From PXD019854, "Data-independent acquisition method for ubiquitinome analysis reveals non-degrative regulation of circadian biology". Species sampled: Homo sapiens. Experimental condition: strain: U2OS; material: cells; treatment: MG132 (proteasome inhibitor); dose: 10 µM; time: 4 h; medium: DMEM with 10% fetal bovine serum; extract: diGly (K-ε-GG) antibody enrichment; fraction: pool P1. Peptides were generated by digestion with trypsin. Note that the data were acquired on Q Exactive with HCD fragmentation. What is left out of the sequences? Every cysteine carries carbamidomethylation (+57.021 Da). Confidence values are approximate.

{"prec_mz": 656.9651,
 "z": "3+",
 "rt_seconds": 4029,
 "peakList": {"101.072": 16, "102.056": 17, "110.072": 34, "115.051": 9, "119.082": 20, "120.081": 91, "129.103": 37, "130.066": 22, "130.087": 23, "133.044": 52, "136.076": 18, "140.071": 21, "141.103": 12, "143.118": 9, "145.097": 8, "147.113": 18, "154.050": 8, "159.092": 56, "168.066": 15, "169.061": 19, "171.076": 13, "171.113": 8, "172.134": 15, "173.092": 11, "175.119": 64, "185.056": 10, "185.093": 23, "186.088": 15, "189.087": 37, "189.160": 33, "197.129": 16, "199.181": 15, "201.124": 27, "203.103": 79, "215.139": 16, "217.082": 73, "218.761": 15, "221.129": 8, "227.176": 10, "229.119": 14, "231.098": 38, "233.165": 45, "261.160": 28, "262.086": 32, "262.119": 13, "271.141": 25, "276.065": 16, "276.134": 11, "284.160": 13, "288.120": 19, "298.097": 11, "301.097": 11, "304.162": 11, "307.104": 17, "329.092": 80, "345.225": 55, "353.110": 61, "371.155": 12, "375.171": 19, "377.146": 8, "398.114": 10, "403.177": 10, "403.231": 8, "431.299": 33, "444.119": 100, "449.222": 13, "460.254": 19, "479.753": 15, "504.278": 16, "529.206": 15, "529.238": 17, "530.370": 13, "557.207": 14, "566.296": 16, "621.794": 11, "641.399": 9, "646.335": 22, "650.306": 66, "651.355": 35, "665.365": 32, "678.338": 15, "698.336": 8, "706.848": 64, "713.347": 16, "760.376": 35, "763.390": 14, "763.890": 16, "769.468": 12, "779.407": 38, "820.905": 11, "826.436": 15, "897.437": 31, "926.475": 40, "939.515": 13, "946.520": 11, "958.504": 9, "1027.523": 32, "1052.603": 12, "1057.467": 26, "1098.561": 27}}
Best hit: (-17.03)-QGCDILK(+114.04)CHNWDAVR
ID confidence: 0.99
Modified residues: cyclisation to pyroglutamate on the N-terminus and a diglycine remnant of ubiquitin on K7
Precursor mass error: +0.2 ppm
Matched intensity: 35%
Cleavages seen: 12 of 14
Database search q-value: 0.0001
Source protein: Rapamycin-insensitive companion of mTOR (RICTOR, Q6R327)
Position in protein: 980-994
Taxon: Homo sapiens
Peaks accounted for: {"444.119": "b(4)+", "329.092": "b(3)+", "650.306": "y(9)++", "175.119": "y(1)+", "706.848": "y(10)++", "159.092": "immonium W", "345.225": "y(3)+", "133.044": "immonium C(cam)", "760.376": "y(6)+", "110.072": "immonium H", "897.437": "y(7)+", "1057.467": "y(8)+", "646.335": "y(5)+", "460.254": "y(4)+", "169.061": "b(2)+", "529.238": "y(8)++", "101.072": "immonium Q", "763.890": "y(11)++ iso1", "529.206": "a(5)+", "763.390": "y(11)++", "557.207": "b(5)+", "449.222": "y(7)++", "820.905": "y(12)++", "301.097": "a(3)+", "698.336": "y(10)-NH3++"}
Another precursor seems to contribute: SEATFQFTVER, charge 2, m/z 657.82; its peaks: b(2)+ 217.082, b(3)+ 288.120, y(2)+ 304.162, y(3)+ 403.231, y(4)+ 504.278, y(6)+ 779.407, y(7)+ 926.475, y(8)+ 1027.523, y(9)+ 1098.561